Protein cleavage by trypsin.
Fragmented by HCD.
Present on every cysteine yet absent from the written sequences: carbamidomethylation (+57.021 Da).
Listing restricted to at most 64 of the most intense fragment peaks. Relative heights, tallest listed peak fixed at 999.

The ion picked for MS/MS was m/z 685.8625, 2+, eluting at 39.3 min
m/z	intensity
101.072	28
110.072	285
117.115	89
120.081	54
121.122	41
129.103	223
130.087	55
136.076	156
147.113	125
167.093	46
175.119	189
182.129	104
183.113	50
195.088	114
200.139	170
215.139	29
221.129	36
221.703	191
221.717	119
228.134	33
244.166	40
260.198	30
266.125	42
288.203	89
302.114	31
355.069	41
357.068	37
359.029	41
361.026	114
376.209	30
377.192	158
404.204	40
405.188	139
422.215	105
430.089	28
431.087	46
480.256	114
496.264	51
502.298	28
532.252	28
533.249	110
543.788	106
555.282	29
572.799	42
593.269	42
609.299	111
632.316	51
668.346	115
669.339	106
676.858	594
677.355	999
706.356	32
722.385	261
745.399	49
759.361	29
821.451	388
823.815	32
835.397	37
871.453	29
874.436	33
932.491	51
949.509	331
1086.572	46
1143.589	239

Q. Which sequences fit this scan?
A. {"QVGHQVLEAYAR": "confident"}

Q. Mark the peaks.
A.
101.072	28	a1
110.072	285	imm H
117.115	89	?
120.081	54	?
121.122	41	?
129.103	223	?
130.087	55	?
136.076	156	imm Y
147.113	125	?
167.093	46	GH-CO internal
175.119	189	y1
182.129	104	?
183.113	50	?
195.088	114	GH internal
200.139	170	a2
215.139	29	?
221.129	36	?
221.703	191	?
221.717	119	?
228.134	33	b2
244.166	40	?
260.198	30	?
266.125	42	HQ internal
288.203	89	?
302.114	31	?
355.069	41	?
357.068	37	?
359.029	41	?
361.026	114	?
376.209	30	?
377.192	158	?
404.204	40	b4-H2O
405.188	139	b4-NH3
422.215	105	b4
430.089	28	?
431.087	46	?
480.256	114	y4
496.264	51	?
502.298	28	?
532.252	28	?
533.249	110	b5-NH3
543.788	106	y9++
555.282	29	?
572.799	42	?
593.269	42	?
609.299	111	y5
632.316	51	b6-NH3
668.346	115	?
669.339	106	?
676.858	594	parent-H2O++
677.355	999	parent-NH3++
706.356	32	?
722.385	261	y6
745.399	49	b7-NH3
759.361	29	?
821.451	388	y7
823.815	32	?
835.397	37	?
871.453	29	?
874.436	33	b8-NH3
932.491	51	y8-NH3
949.509	331	y8
1086.572	46	y9
1143.589	239	y10

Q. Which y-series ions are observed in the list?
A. y1, y4, y5, y6, y7, y8, y9 and y10.

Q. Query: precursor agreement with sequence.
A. Calc. m/z 685.8624, error +0.1 ppm.